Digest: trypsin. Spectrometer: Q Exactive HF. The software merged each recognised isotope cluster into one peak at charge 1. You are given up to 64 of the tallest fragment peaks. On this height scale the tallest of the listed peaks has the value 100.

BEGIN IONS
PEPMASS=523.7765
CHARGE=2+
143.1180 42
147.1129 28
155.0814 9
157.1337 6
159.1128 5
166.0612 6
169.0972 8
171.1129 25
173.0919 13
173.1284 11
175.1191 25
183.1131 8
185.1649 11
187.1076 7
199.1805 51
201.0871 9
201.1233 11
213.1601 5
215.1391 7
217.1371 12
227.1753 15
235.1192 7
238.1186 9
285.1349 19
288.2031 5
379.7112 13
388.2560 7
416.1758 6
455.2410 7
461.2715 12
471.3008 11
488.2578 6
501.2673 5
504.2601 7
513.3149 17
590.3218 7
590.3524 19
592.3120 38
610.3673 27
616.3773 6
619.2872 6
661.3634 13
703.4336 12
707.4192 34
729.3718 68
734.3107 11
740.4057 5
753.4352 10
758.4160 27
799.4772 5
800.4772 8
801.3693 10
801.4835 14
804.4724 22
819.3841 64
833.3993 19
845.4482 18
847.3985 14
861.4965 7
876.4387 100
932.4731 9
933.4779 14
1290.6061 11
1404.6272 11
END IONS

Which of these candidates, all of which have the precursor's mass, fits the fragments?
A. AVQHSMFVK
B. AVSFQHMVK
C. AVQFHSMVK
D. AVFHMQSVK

The answer is D.

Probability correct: 99%
Labelled peaks: a2 at 143.1180; y1 at 147.1129; b2 at 171.1129; int(FHM) at 416.1758; b4 at 455.2410; y4 at 461.2715; y8^2 at 488.2578; y5 at 592.3120; y6 at 729.3718; b7 at 801.3693; y7 at 876.4387